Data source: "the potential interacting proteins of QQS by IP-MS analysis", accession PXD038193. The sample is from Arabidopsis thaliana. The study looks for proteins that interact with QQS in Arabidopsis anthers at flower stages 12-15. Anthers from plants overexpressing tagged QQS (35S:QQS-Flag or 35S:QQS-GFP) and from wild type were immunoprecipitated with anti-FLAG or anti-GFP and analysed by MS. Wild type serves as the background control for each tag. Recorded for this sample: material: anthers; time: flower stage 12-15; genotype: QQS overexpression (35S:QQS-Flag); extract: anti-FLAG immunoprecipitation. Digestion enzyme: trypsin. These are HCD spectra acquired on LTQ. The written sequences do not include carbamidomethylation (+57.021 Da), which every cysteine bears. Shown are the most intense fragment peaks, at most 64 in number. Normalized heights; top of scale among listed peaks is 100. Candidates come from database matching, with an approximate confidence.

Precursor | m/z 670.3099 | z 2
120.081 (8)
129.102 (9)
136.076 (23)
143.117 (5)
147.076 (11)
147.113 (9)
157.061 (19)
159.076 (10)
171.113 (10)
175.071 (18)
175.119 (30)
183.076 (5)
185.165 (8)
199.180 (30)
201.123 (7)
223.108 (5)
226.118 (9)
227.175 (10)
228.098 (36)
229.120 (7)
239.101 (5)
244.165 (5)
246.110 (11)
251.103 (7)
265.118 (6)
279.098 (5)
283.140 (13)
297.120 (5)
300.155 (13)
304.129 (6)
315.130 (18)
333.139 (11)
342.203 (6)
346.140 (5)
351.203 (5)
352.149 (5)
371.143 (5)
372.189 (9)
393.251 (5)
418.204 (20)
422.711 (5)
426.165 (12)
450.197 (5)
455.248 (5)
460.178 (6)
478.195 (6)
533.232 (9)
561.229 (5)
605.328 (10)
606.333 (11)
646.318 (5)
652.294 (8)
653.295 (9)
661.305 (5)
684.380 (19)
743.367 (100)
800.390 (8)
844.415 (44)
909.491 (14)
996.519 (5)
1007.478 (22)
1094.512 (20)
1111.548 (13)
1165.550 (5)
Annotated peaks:
ion	m/z
y1	175.119
y3	418.204
y4	533.232
y5	646.318
y6	743.367
y6^2+	372.189
y7	844.415
y7^2+	422.711
y8	1007.478
y9	1094.512
y10	1165.550
b2	175.071
b3	246.110
b4	333.139
b2-H2O	157.061
b3-H2O	228.098
b4-H2O	315.130
b5-H2O	478.195
a2	147.076
precursor-H2O^2+	661.305
int(SA)	159.076
int(LD-CO)	201.123
int(SY-CO)	223.108
int(LD)	229.120
int(SY)	251.103
int(YT)	265.118
int(SYT)	352.149
imm. Y	136.076
Sequence: SSASYTPLDQDR [0.99]
PTMs: none
Molecular formula: C55H86N16O23
Bonds covered: 9 of 11
Residues whose order the peaks leave open: Q10-D11